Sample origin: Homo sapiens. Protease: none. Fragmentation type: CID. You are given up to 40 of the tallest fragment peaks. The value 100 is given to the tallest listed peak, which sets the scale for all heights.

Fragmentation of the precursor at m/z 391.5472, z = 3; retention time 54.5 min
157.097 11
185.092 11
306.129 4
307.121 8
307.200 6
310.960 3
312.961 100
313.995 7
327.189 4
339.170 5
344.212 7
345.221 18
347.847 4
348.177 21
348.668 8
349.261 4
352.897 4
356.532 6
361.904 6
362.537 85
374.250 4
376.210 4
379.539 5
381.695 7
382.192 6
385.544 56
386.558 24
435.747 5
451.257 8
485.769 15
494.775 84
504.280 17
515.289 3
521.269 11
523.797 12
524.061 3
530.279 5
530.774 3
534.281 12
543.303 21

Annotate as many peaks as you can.
* 344.212 = y6++
* 451.257 = y8++
* 494.775 = y9++
* 543.303 = y10++
* 362.537 = y10+++
* 185.092 = b2+
* 521.269 = b10++
* 485.769 = y9-H2O++
* 157.097 = a2+
* 385.544 = parent-H2O+++

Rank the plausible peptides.
* SPSVDKARAEL: firm, 98%